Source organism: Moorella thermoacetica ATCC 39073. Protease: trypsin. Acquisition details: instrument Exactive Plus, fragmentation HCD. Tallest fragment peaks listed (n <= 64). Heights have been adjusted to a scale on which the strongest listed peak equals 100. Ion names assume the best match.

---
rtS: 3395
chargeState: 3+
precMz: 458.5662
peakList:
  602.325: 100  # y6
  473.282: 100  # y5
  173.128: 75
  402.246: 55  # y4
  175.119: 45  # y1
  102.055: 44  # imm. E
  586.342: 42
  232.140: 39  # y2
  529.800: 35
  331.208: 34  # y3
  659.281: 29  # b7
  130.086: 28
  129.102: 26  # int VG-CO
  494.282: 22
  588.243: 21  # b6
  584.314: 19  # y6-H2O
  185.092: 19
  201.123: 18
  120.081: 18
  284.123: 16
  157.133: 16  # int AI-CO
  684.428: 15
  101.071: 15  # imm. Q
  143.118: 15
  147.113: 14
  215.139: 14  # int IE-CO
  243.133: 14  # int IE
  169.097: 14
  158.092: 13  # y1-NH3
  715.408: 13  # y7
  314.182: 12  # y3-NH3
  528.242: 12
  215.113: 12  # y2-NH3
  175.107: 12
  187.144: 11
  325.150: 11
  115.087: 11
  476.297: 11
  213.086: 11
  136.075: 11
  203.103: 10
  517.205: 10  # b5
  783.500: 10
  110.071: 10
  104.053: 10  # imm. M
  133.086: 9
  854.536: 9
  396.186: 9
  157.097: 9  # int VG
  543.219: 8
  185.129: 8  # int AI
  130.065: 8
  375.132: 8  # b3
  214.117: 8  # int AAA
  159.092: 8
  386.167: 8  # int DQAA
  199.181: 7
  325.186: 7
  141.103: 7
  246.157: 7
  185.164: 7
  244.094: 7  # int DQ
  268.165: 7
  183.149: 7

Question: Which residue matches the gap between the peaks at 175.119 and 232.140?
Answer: The interval measures 57.021 and matches glycine (G), residue mass 57.021.

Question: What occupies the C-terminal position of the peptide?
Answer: Arginine, R.

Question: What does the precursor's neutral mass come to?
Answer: Subtract 1.00728 from the m/z and multiply the result by 3: 1372.677 Da.

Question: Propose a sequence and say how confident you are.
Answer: MDQAAAAIEAAVGR, 0.99

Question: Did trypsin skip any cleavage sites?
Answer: Zero missed sites.

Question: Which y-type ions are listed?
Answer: y1, y2, y3, y4, y5, y6 and y7.

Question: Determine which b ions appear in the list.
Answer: b3, b5, b6 and b7.

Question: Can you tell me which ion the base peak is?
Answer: m/z 602.325 is labelled y6, which refers to the last 6 residues (EAAVGR), charge 1+.